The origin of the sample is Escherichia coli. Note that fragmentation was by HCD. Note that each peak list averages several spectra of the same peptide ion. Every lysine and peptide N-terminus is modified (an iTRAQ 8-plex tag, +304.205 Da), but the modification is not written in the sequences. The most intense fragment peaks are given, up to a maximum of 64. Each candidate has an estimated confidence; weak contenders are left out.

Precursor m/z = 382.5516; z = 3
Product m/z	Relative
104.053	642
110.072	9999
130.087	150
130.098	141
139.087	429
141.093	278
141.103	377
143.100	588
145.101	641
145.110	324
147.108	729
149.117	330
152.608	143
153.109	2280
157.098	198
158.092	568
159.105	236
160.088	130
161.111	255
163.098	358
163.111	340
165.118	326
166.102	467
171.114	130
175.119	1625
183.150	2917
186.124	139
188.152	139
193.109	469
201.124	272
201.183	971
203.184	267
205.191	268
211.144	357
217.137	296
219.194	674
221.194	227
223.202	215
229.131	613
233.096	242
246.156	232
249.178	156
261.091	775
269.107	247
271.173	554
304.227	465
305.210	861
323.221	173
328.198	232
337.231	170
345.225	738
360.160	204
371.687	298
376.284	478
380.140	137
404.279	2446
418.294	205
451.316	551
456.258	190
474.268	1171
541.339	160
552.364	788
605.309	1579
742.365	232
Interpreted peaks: 104.05 immonium M, 110.07 immonium H, 158.09 y_1-NH3, 171.11 VA internal, 175.12 y_1, 229.13 y_2-NH3, 233.10 ME-CO internal, 246.16 y_2, 261.09 ME internal, 269.11 HM internal, 271.17 b_2++, 305.21 whole tag, 328.20 y_3-NH3, 345.23 y_3, 360.16 MEV internal, 371.69 y_6++, 376.28 a_1, 404.28 b_1, 456.26 y_4-H2O, 474.27 y_4, 541.34 b_2, 605.31 y_5, 742.37 y_6
Matches:
1) VHMEVAR [99%]
PTMs: only the fixed ones; Molecular formula: C42[13C]7H84N15[15N]O13S; Intensity explained: 57%; From protein: 4-hydroxy-3-methylbut-2-enyl diphosphate reductase (ispH, P62623); Residues whose order the peaks leave open: none